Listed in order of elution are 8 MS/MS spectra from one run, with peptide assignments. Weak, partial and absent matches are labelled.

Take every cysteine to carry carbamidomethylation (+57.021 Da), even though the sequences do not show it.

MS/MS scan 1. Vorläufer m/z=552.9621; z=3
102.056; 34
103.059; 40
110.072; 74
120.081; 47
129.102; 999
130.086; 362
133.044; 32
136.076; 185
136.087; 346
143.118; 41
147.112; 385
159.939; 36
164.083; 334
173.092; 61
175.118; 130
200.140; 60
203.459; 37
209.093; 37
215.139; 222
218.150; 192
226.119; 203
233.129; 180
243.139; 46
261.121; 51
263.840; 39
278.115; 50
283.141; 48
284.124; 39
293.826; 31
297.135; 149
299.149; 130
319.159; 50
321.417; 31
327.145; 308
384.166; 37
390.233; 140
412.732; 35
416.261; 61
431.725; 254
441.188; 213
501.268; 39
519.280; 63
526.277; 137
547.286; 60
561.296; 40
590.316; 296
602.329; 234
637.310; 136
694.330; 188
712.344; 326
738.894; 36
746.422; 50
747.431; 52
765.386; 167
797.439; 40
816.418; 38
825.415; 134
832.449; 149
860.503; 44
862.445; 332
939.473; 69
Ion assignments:
147.112 → y1
218.150 → y2
390.233 → y4
519.280 → y5
590.316 → y6
832.449 → y8
164.083 → b1
327.145 → b2
384.166 → b3
441.188 → b4
712.344 → b7
825.415 → b8
939.473 → b9
129.102 → y1-H2O
130.086 → y1-NH3
200.140 → y2-H2O
501.268 → y5-H2O
738.894 → y15-NH3(2+)
637.310 → b6-H2O
319.159 → b6-H2O(2+)
694.330 → b7-H2O
561.296 → b11-NH3(2+)
136.087 → a1
299.149 → a2
547.286 → prec-NH3(3+)
173.092 → int(TA)
215.139 → int(LT)
278.115 → int(YGG)
102.056 → imm. E
110.072 → imm. H
136.076 → imm. Y
Leading candidate: [+26.0157]-HYGGLTGLNKAETAAK - 90%
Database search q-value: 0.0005 | Stretches of unproven order: L5-G7, T13-A14

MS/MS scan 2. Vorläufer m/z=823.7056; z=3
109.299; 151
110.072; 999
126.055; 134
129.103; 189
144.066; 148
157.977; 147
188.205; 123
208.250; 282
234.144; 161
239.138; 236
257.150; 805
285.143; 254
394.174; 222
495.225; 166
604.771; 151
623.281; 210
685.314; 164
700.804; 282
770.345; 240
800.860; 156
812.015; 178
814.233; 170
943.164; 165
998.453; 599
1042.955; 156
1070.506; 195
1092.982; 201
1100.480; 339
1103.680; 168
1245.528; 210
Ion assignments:
234.144 → y2
394.174 → y3
495.225 → y4
623.281 → y5
770.345 → y6
998.453 → y8
685.314 → y11(2+)
1092.982 → y18(2+)
285.143 → b2
1100.480 → b9
700.804 → b11(2+)
129.103 → y1-H2O
1245.528 → b10-H2O
144.066 → a1
257.150 → a2
110.072 → imm. H
Leading candidate: [+42.0106]-ELTEEQGRDYHAEVFQTCSK - 85% or none of these - 15%
Elemental formula: C104H157N29O39S | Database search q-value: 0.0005 | Stretches of unproven order: E1-L2, T3-D9, Y10-H11, E13-V14, S19-K20

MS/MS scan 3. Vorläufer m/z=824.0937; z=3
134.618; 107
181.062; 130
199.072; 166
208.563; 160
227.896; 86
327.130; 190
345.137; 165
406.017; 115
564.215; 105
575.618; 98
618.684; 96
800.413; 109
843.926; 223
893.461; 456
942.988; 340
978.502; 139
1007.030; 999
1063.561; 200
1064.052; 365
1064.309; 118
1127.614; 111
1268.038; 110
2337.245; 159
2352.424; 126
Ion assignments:
893.461 → y15(2+)
1007.030 → y17(2+)
1063.561 → y18(2+)
345.137 → b3
1064.052 → b18(2+)
2337.245 → b20
327.130 → b3-H2O
Leading candidate: NETIARR[+14.0157]LWDVSCDLLGLPID - 10% or NETIAR[+14.0157]RLWDVSCDLLGLPID - 10% or NETIARRLWD[+14.0157]VSCDLLGLPID - 10% or NETIARRLWDVSCD[+14.0157]LLGLPID - 10% or none of these - 60%

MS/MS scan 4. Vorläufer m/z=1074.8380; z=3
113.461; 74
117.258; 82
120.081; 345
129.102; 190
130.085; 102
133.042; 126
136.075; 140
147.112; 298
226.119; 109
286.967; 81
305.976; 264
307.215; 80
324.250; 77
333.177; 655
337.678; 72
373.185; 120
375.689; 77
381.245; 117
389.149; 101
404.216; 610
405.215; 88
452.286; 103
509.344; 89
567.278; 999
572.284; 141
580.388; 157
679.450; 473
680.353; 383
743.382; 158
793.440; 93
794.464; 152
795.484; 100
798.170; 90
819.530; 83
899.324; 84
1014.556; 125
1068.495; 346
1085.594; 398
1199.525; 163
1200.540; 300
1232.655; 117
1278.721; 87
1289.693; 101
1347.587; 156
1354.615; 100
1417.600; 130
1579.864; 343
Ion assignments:
147.112 → y1
333.177 → y3
404.216 → y4
567.278 → y5
680.353 → y6
793.440 → y7
1068.495 → y9
1199.525 → y10
1417.600 → y12
509.344 → b5
580.388 → b6
679.450 → b7
794.464 → b8
1014.556 → b10
1085.594 → b11
1232.655 → b12
1289.693 → b13
129.102 → y1-H2O
130.085 → y1-NH3
307.215 → b3-H2O
381.245 → int(PVIA)
389.149 → int(CDI)
452.286 → int(PVIAA)
120.081 → imm. F
133.042 → imm. C(cam)
136.075 → imm. Y
Leading candidate: KPVIAAVN[+0.9840]GYAFGGGCELAM[+15.9949]MCDIIYAGEK - 95%
Elemental formula: C141H220N34O44S4 | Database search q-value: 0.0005 | Stretches of unproven order: K1-A5, G9-Y10, G14-L18, A19-M20, C22-D23, G28-E29

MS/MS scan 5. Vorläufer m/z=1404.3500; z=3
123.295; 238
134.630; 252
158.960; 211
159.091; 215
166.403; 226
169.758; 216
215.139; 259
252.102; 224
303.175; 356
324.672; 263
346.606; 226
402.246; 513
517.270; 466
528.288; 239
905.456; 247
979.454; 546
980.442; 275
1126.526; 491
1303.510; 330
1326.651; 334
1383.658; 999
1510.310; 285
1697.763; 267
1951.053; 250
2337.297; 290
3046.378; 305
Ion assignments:
303.175 → y2
402.246 → y3
517.270 → y4
979.454 → y8
1126.526 → y9
1326.651 → y11
1383.658 → y12
215.139 → b2
905.456 → b8-H2O
159.091 → imm. W
Leading candidate: TLMMFVTVSGSPTEKETEEITSLWQGSLFNANYDVQR selected as M+2 - 60% or none of these - 40%

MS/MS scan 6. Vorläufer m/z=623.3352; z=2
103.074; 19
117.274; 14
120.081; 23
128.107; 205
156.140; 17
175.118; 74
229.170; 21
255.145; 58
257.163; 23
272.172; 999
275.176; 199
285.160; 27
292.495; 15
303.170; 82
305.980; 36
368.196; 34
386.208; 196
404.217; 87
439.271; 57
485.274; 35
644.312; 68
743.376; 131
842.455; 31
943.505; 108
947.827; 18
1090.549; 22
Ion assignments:
175.118 → y1
404.217 → y4
644.312 → b5
743.376 → b6
842.455 → b7
386.208 → y4-H2O
485.274 → y5-H2O
Leading candidate: [+26.0157]-KDLNM[+15.9949]VVSAAR - 15% or ERGRELTTQR - 10% or none of these - 75%

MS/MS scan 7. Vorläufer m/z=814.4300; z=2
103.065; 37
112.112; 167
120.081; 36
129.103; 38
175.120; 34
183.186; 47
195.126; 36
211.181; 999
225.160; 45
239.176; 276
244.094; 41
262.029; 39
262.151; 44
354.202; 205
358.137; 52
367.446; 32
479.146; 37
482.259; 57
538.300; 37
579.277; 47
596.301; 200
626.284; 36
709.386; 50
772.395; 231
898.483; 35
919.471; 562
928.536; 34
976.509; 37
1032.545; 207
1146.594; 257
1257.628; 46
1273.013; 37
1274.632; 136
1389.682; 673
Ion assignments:
175.120 → y1
262.151 → y2
538.300 → y4
772.395 → y6
919.471 → y7
1032.545 → y8
1146.594 → y9
1274.632 → y10
1389.682 → y11
239.176 → b2
354.202 → b3
482.259 → b4
596.301 → b5
709.386 → b6
1257.628 → y10-NH3
579.277 → b5-NH3
112.112 → a1
211.181 → a2
244.094 → int(DQ)
358.137 → int(DQN)
120.081 → imm. F
Leading candidate: [+26.0157]-LVDQNIFSFYLSR - 75% or none of these - 25%

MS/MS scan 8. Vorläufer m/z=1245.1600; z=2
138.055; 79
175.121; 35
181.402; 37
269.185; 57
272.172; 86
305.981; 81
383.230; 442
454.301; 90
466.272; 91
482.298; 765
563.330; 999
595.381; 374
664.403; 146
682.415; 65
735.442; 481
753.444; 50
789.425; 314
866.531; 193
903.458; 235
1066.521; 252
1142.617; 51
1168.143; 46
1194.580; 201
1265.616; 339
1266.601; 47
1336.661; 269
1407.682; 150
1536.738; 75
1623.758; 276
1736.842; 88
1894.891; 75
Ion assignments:
175.121 → y1
272.172 → y2
466.272 → y4
563.330 → y5
789.425 → y7
903.458 → y8
1066.521 → y9
1194.580 → y10
1265.616 → y11
1336.661 → y12
1407.682 → y13
1536.738 → y14
1623.758 → y15
1736.842 → y16
269.185 → b2
383.230 → b4
482.298 → b5
595.381 → b6
682.415 → b7
753.444 → b8
866.531 → b9
664.403 → b7-H2O
735.442 → b8-H2O
454.301 → a5
Leading candidate: [+42.0106]-ILGGVISAISEAAAQYNPEPPPPR - 90%
Elemental formula: C112H177N29O35 | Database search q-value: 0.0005 | Stretches of unproven order: I1-L2, P18-E19

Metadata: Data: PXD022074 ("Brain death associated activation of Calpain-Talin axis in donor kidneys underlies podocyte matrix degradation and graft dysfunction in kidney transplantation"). The sample derives from Homo sapiens. Sample conditions: run type: fraction series; material: kidney cortex biopsy, pooled; fraction: gel slice 18. Digested with trypsin. The experiment used Q Exactive HF as its mass spectrometer.